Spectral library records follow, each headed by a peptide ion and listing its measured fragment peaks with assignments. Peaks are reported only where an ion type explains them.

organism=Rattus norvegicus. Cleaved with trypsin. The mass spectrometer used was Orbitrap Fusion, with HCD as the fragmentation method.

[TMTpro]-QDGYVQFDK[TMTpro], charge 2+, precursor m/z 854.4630
<pre>
136.08/7.7% [imm(Y)]
305.21/58.2% [intact tag]
405.28/12.0% [a1]
433.27/35.1% [b1]
451.32/100.0% [y1]
548.30/52.5% [b2]
566.35/23.6% [y2]
605.32/27.0% [b3]
713.42/28.7% [y3]
740.39/32.1% [a4]
768.38/56.5% [b4]
824.45/7.5% [y4-NH3]
839.46/9.6% [a5]
841.47/22.6% [y4]
867.45/37.2% [b5]
940.54/17.5% [y5]
995.51/24.8% [b6]
1114.58/7.3% [a7]
1142.58/10.2% [b7]
1160.62/19.1% [y7]
1257.60/19.5% [b8]
</pre>
How sure: confident, 99%

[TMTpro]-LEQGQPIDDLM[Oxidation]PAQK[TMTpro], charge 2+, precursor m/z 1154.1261
<pre>
305.21/83.7% [intact tag]
390.30/17.6% [a1]
418.30/48.9% [b1]
441.20/14.7% [PIDD internal]
451.32/88.0% [y1]
547.34/33.7% [b2]
562.35/9.4% [y2-NH3]
579.38/23.1% [y2]
647.41/7.5% [a3]
650.41/7.7% [y3]
675.40/23.7% [b3]
732.42/21.6% [b4]
747.47/100.0% [y4]
830.51/16.8% [y5-CH4SO]
832.48/20.4% [a5]
860.48/69.7% [b5]
943.59/11.2% [y6-CH4SO]
1007.59/6.6% [y6]
1058.62/9.9% [y7-CH4SO]
1122.13/11.0% [parent-CH4SO++]
1122.63/19.6% [parent-CH4SO++ M+1]
1173.64/6.6% [y8-CH4SO]
1185.64/10.9% [b8]
1300.67/12.1% [b9]
1383.78/12.7% [y10-CH4SO]
</pre>
How sure: confident, 99%